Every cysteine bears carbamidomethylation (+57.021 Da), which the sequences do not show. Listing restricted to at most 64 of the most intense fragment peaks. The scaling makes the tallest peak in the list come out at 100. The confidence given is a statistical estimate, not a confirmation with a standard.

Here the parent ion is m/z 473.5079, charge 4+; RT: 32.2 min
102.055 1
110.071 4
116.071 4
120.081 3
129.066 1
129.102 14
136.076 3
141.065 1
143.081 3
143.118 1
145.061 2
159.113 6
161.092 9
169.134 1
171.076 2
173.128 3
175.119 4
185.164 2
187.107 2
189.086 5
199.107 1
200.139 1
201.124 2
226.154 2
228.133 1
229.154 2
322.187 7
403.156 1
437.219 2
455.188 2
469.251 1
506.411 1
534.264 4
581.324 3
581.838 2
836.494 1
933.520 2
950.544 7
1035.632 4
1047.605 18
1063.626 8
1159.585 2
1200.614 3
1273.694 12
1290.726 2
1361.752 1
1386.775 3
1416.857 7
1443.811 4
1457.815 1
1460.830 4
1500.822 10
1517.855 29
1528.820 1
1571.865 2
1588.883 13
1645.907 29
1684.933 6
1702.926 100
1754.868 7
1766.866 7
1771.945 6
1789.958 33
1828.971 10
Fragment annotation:
ion	m/z
GA internal	129.066
SG internal	145.061
a2	161.092
b2-18	171.076
SL-28 internal	173.128
y1	175.119
b2	189.086
SL internal	201.124
GGL internal	228.133
precursor-17^4	469.251
y12-17	1273.694
y12	1290.726
y13-17	1386.775
y14-17	1443.811
y14	1460.830
y15-17	1500.822
y15	1517.855
y16-17	1571.865
y16	1588.883
y17	1645.907
y18	1702.926
y19-18	1771.945
y19	1789.958
Putative peptide: TSGGAGGLGSLRSSRLGTTR
Match probability: 90%
Mods: none | Chemical formula: C75H135N29O28 | Theoretical neutral mass: 1890.0031 Da | Precursor error: -0.3 ppm | Explained intensity: 64% | Neutral mass: 1890.002 Da

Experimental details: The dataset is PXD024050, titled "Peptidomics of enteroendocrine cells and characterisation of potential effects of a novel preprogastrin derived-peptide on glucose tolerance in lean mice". Organism: Mus musculus. No digest: the peptides were measured without adding a protease. The peptides were measured on Q Exactive.